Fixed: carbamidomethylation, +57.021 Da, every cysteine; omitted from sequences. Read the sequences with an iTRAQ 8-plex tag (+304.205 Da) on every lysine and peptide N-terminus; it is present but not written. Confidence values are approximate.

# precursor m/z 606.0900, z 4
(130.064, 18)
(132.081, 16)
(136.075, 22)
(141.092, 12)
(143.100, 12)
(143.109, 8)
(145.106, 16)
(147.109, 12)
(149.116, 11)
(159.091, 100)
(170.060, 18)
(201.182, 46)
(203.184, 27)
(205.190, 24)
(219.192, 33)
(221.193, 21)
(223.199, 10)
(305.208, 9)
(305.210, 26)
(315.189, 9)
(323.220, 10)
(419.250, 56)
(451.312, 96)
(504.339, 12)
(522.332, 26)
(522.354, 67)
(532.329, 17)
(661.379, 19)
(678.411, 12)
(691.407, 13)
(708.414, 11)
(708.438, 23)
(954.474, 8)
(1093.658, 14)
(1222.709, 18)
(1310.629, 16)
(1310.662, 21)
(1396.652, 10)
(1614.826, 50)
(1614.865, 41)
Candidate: NLEKENYDVWAK (near certain, 99%)
Mods: only the fixed ones | Monoisotopic mass: 2420.3468 Da | Cleavages seen: 7 of 11 | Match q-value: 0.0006 | Protein match: Rho GTPase activating protein 25 (ARHGAP25, A0ABI7XC87) | Location: 578-589 | Neutral mass: 2420.331 Da | Residues whose order the peaks leave open: L2-E3, K4-E5, N6-D8
Fragment ions:
- 136.075: immonium Y
- 159.091: immonium W
- 305.210: whole tag
- 419.250: b1
- 451.312: y1
- 504.339: a2
- 522.354: y2
- 661.379: b3
- 691.407: y3-NH3
- 708.438: y3
- 1222.709: b5
- 1310.662: y8-H2O
- 1614.865: b8

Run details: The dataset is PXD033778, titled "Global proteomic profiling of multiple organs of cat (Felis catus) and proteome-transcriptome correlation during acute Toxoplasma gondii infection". The sample derives from Felis catus. Tissue lysed in urea/thiourea, trypsin digestion, 8-plex iTRAQ labelling, SCX into 20 fractions, nanoLC on C18, TripleTOF 5600 data-dependent acquisition. Sample details: time: 7 days post-infection. Enzyme used for proteolysis: trypsin. The instrument in this experiment was TripleTOF 5600.